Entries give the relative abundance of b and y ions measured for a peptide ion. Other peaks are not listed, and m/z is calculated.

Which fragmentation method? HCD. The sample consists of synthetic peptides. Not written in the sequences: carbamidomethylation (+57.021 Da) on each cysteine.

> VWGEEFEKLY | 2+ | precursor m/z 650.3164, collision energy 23
```
182.081(34) y1
286.155(84) b2
295.165(17) y2
343.176(7) b3
423.260(12) y3
472.219(10) b4
503.237(9) b8(2+)
552.303(7) y4
559.779(32) b9(2+)
600.782(38) y9(2+)
699.371(13) y5
748.330(4) b6
828.414(14) y6
877.373(11) b7
957.456(7) y7
1005.468(20) b8
1014.478(100) y8
1118.552(27) b9
1200.557(9) y9
```

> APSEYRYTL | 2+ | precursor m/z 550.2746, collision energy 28
```
132.102(4) y1
169.097(15) b2
233.150(4) y2
256.129(4) b3
385.172(3) b4
434.203(1) b7(2+)
466.230(1) y7(2+)
484.727(5) b8(2+)
514.756(100) y8(2+)
552.314(4) y4
704.336(2) b6
715.377(21) y5
844.420(15) y6
867.400(2) b7
931.452(72) y7
968.447(3) b8
1028.505(9) y8
```

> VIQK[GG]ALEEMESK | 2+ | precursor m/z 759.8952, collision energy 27
```
147.113(11) y1
213.160(24) b2
234.145(19) y2
341.218(29) b3
363.187(11) y3
494.228(14) y4
583.356(20) b4
623.271(24) y5
653.819(100) y10(2+)
710.361(18) y11(2+)
752.313(41) y6
767.477(15) b6
865.397(48) y7
936.434(84) y8
1178.572(58) y9
1285.646(12) b10
1306.631(30) y10
```

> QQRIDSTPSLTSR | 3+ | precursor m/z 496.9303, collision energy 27
```
175.119(5) y1
262.151(2) y2
321.172(3) b5(2+)
330.687(94) y6(2+)
363.199(14) y3
364.688(5) b6(2+)
381.211(4) y7(2+)
415.212(6) b7(2+)
476.283(17) y4
507.254(2) b9(2+)
563.315(34) y5
616.833(5) y11(2+)
641.337(6) b5
660.367(100) y6
728.369(11) b6
761.415(2) y7
829.416(32) b7
848.447(4) y8
```

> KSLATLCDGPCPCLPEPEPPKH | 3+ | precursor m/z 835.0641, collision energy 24
```
156.077(37) y1
216.134(3) b2
329.218(3) b3
352.690(14) y6(2+)
400.255(5) b4
465.738(29) y8(2+)
478.277(42) y4
501.303(6) b5
522.280(9) y9(2+)
602.278(8) b11(2+)
614.387(10) b6
650.821(37) y11(2+)
704.373(36) y6
730.837(19) y12(2+)
774.418(7) b7
779.363(11) y13(2+)
787.362(13) b14(2+)
807.874(14) y14(2+)
833.415(5) y7
889.445(12) b8
900.410(4) b16(2+)
930.468(100) y8
945.403(4) y16(2+)
946.466(12) b9
1043.552(10) y9
1174.558(8) b21(2+)
1188.045(6) y21(2+)
1203.550(29) b11
1300.635(19) y11
```

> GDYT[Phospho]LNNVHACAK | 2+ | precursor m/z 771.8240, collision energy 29
```
147.113(13) y1
218.150(13) y2
336.119(6) b3
378.181(31) y3
449.218(47) y4
457.219(4) y8(2+)
513.761(9) y9(2+)
586.277(60) y5
604.268(3) y10(2+)
685.345(22) y6
685.800(7) y11(2+)
743.313(5) y12(2+)
799.388(31) y7
913.431(100) y8
957.371(3) b8
1026.515(31) y9
1094.430(3) b9
```